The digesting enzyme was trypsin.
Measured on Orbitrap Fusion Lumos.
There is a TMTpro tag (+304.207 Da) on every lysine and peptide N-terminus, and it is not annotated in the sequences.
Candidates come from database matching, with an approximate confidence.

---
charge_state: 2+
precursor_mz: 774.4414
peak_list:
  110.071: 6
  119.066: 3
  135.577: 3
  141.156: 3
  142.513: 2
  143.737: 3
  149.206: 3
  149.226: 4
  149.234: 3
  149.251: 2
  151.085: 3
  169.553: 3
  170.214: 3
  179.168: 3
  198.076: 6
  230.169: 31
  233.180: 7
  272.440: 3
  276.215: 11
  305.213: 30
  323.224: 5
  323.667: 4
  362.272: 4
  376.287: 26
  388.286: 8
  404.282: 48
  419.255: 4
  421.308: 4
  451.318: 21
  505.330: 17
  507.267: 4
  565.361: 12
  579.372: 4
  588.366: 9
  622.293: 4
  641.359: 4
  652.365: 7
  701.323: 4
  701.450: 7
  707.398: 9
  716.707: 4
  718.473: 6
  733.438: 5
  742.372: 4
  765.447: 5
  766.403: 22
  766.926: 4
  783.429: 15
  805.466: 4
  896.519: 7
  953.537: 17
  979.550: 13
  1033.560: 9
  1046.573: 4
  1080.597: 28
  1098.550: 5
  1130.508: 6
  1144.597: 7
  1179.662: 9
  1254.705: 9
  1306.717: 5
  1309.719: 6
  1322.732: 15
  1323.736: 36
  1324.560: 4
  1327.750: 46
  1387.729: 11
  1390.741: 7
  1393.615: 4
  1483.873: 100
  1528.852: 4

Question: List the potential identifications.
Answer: VTM(ox)LW(diox)NK, 90%

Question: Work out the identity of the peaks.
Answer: {"tag ion": 305.21, "a(1)": 376.29, "b(1)": 404.28, "y(1)": 451.32, "b(2)": 505.33, "y(2)": 565.36, "b(3)-CH4SO": 588.37, "b(3)": 652.37, "b(4)-CH4SO": 701.45, "b(4)": 765.45, "y(3)-NH3": 766.40, "y(3)": 783.43, "y(4)": 896.52, "y(5)-CH4SO": 979.55, "b(6)-CH4SO": 1033.56, "y(6)-CH4SO": 1080.60, "y(6)": 1144.60}

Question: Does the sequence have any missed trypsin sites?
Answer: No site was missed.